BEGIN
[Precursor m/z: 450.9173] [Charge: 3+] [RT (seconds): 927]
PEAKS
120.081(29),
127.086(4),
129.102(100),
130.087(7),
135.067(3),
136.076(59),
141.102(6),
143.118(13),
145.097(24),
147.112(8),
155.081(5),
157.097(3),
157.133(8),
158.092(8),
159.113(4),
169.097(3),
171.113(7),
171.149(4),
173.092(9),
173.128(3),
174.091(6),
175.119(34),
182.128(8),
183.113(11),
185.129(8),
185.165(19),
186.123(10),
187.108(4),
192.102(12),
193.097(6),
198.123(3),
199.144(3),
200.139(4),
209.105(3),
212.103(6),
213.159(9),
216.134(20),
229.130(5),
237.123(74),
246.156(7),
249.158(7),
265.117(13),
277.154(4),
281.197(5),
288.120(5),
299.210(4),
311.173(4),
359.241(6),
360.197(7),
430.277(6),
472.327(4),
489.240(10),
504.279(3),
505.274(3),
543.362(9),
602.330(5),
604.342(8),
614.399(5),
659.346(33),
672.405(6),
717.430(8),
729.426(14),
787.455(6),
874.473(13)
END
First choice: TYLVSKGIEANR (confidence 0.98)
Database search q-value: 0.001; Stretches of unproven order: T1-Y2, L3-V4, S5-K6, A10-N11
Fragment matches:
- 136.076: immonium Y
- 158.092: y1-NH3
- 175.119: y1
- 237.123: a2
- 265.117: b2
- 299.210: int. KGI
- 360.197: y3
- 489.240: y4
- 602.330: y5
- 659.346: y6
- 874.473: y8

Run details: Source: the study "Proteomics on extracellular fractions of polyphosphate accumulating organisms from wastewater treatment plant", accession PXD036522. Sample details: organism: polyphosphate accumulating organism enrichment (Ca. Accumulibacter, Dechloromonas); material: extracellular polymeric substances of enrichment biomass; treatment: 13C-acetate labelling; medium: mineral medium with acetate and yeast extract; setting: anaerobic-aerobic sequencing batch reactor, end of aerobic phase; extract: alkaline EPS extraction (0.1 M NaOH, 80 °C). The proteins underwent trypsin digestion. These are HCD spectra acquired on Q Exactive.